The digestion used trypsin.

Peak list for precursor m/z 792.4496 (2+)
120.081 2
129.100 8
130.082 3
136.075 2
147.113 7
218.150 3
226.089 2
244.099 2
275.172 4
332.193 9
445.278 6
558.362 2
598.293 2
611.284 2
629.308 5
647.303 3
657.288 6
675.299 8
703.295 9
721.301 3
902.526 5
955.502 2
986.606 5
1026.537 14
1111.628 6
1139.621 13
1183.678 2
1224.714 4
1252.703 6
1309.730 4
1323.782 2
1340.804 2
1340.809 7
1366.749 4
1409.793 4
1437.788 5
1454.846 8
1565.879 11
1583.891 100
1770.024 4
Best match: ENPTRPFLAILGGAK
Confidence: firm
Also possible: nothing close
Chemical formula: C72H118N20O20 | Calculated mass: 1582.8831 Da | Explained intensity: 72% | Cleavages seen: 10 of 14 | Observed mass: 1582.885 Da
Annotation:
p 1583.891
b9 1026.537
b10 1139.621
y4 332.193
y14 1454.846
y1 147.113
b11 1252.703
a10 1111.628
y5 445.278
y10 986.606
b14 1437.788
a11 1224.714
b13 1366.749
b12 1309.730
a14 1409.793
y3 275.172
y2 218.150
b5 598.293
y13-17 1323.782
b8 955.502
y13 1340.804
y6 558.362
Imm-F 120.081